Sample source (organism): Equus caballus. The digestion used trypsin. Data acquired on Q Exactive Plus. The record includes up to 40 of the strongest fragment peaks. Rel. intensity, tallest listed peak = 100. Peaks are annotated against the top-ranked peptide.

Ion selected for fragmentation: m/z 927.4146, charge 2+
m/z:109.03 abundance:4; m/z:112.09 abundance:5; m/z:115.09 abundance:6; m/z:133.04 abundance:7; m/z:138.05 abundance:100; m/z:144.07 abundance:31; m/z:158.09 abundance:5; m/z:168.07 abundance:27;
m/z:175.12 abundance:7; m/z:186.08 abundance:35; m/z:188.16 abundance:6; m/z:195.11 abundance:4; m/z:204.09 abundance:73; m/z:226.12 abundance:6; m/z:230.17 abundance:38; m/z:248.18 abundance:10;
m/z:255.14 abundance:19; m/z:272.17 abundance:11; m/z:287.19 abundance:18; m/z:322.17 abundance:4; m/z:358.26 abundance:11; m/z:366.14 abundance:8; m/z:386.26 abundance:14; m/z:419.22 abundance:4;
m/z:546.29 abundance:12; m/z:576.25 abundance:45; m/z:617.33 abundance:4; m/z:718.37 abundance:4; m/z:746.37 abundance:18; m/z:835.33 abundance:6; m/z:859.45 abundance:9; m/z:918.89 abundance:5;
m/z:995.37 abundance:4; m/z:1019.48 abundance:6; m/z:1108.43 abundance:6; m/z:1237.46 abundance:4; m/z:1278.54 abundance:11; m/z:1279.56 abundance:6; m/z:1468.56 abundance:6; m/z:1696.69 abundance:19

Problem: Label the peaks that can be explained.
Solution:
y1 +R	175.12
y2 +P	272.17
y5 +GSC[Carbamidomethyl]	576.25
y8 +SGD	835.33
y9 +C[Carbamidomethyl]	995.37
y10 +L	1108.43
y13 +C[Carbamidomethyl]AE	1468.56
b1 +[TMT6plex]-G	287.19
b2 +V	386.26
b3 +C[Carbamidomethyl]	546.29
b4 +A	617.33
b5 +E	746.37
b6 +L	859.45
b7 +C[Carbamidomethyl]	1019.48
y1-NH3	158.09
y2-NH3	255.14
y7-NH3(2+)	366.14
a2	358.26
a5	718.37
prec-NH3(2+)	918.89
immonium R-NH3	112.09
immonium C(cam)	133.04
whole tag	230.17

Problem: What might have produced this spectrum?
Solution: [TMT6plex]-GVC[Carbamidomethyl]AELC[Carbamidomethyl]SGDGSC[Carbamidomethyl]PR
Certainty: 0.99

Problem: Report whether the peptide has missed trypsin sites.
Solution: Missed cleavages: none.

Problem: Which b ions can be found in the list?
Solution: b1, b2, b3, b4, b5, b6 and b7.

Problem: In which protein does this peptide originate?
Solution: WAP domain-containing protein (F6VSH5), residues 29 to 43.

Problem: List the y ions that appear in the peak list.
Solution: y1, y2, y5, y8, y9, y10 and y13.